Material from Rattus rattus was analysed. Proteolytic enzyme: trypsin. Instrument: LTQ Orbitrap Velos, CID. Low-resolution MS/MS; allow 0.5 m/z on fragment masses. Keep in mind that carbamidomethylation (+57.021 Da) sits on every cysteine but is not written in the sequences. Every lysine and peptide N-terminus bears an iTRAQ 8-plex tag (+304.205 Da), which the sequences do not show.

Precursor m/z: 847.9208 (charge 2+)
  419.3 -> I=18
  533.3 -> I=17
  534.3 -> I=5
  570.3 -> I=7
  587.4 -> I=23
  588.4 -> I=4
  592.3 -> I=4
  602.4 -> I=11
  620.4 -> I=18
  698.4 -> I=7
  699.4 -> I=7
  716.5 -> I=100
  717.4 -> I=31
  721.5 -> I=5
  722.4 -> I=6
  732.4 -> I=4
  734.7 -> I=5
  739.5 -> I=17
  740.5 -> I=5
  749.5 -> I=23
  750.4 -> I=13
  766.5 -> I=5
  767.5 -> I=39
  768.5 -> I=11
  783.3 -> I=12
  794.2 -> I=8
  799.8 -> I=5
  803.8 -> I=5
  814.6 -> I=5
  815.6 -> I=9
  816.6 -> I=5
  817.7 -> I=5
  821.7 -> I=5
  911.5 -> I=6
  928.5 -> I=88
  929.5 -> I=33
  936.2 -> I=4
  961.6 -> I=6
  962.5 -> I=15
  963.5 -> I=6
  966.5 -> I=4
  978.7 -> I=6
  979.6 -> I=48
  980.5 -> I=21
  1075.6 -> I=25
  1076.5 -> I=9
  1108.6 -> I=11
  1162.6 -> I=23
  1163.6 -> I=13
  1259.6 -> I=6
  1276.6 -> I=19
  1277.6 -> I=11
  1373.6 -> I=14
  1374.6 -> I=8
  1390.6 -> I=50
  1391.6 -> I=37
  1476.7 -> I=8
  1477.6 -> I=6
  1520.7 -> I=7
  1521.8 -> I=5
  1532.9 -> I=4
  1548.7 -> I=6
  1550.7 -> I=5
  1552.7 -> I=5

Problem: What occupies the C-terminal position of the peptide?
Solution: R = arginine.

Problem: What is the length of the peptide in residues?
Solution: Peptide length = 12 residues.

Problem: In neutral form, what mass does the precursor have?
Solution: Neutral mass = 2 × (m/z − 1.00728) = 1693.827 Da.

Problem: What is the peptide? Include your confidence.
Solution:
1. NNSFPDENNIAR: confident, 99%

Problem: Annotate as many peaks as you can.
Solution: y5 at 587.4, y6 +E at 716.5, y8 +PD at 928.5, y9 +F at 1075.6, y10 +S at 1162.6, y11 +N at 1276.6, b1 +N at 419.3, b2 +N at 533.3, b3 +S at 620.4, b4 +F at 767.5, b6 +PD at 979.6, b7 +E at 1108.6, b11 at 1520.7, y5-NH3 at 570.3, y6-H2O at 698.4, y8-NH3 at 911.5, y11-NH3 at 1259.6, b3-H2O at 602.4, b4-H2O at 749.5, b6-H2O at 961.6, b6-NH3 at 962.5, a3 at 592.3, a4 at 739.5, b2 isotope at 534.3, y5 isotope at 588.4, y6 isotope at 717.4, b4 isotope at 768.5, y8 isotope at 929.5, b6-NH3 isotope at 963.5, b6 isotope at 980.5, y9 isotope at 1076.5, y10 isotope at 1163.6, y11 isotope at 1277.6, b11 isotope at 1521.8

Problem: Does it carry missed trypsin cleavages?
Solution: There are none.

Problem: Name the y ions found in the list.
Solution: y5, y6, y8, y9, y10 and y11.